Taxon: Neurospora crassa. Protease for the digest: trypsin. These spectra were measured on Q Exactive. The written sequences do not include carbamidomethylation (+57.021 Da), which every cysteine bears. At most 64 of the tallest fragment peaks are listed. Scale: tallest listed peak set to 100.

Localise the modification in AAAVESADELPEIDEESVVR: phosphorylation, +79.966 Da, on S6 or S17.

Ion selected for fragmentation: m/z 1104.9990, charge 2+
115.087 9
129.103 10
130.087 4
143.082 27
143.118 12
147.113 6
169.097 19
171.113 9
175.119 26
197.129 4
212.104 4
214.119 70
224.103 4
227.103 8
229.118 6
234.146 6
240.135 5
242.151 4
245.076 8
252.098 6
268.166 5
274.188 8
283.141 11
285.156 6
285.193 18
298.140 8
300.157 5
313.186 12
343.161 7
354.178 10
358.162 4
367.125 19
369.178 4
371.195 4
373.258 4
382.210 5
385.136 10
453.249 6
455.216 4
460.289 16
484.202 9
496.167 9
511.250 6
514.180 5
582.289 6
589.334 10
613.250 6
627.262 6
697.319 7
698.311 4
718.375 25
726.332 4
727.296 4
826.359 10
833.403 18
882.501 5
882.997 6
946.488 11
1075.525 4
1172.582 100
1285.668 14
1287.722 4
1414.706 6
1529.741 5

Ion evidence (y6 at 718.375, y7 at 833.403 and y10 at 1172.582) fits S6, not S17. The site is S6, that is, AAAVES(+79.97)ADELPEIDEESVVR.

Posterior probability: 0.99
What each peak is: 115.087: a2 | 143.082: b2 | 143.118: internal AV-CO | 171.113: internal AV | 175.119: y1 | 214.119: b3 | 227.103: internal PE | 229.118: internal VE | 242.151: internal AAV | 245.076: internal DE | 274.188: y2 | 285.193: a4 | 300.157: internal AVE | 313.186: b4 | 358.162: internal DEL | 371.195: internal AAVE | 373.258: y3 | 455.216: internal DELP | 460.289: y4 | 511.250: b6-H3PO4 | 582.289: b7-H3PO4 | 589.334: y5 | 697.319: b8-H3PO4 | 718.375: y6 | 826.359: b9-H3PO4 | 833.403: y7 | 946.488: y8 | 1075.525: y9 | 1172.582: y10 | 1285.668: y11 | 1414.706: y12 | 1529.741: y13